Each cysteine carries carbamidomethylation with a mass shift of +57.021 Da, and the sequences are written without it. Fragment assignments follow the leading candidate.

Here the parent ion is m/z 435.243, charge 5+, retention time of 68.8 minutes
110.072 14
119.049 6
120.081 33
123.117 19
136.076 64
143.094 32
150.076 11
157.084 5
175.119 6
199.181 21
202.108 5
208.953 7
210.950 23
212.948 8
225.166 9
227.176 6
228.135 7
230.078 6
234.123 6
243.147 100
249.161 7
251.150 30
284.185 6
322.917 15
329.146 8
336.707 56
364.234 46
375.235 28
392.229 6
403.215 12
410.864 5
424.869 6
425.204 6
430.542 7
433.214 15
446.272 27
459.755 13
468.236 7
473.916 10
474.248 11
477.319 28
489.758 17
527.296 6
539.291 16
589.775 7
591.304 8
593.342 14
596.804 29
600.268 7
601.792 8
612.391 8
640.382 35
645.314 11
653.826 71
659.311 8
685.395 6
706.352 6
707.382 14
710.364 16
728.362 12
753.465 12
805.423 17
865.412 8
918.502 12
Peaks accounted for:
653.83 → y(10)^2
136.08 → Imm-Y
364.23 → b(3)
640.38 → b(5)
251.15 → b(2)
596.80 → y(9)^2
477.32 → b(4)
199.18 → int LI-CO
489.76 → y(7)^2
539.29 → y(8)^2
710.36 → y(11)^2
433.21 → y(6)^2
110.07 → Imm-H
753.47 → b(6)
728.36 → y(5)
645.31 → y(10)-NH3^2
474.25 → y(11)^3+i
473.92 → y(11)^3
591.30 → y(4)
612.39 → a(5)
329.15 → int NDV
228.14 → int IN
527.30 → int HLIY
230.08 → int ND
227.18 → int LI
Proposed peptide: LHLIYLINDVLHHCQRK
How sure: 99%
Modifications: only the fixed ones | Elemental formula: C98H158N30O24S | Calculated monoisotopic mass: 2171.1786 Da | Explained intensity: 47% | Bonds covered: 12 of 16 | Organism: Homo sapiens | Precursor neutral mass: 2171.179 Da | Stretches of unproven order: L1-H2, C14-K17

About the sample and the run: The sample analysed here came from Homo sapiens. The sample: extract: K-GG peptide immunoprecipitation; treatment: none. Protein digestion was performed with trypsin. Fragmentation technique: HCD.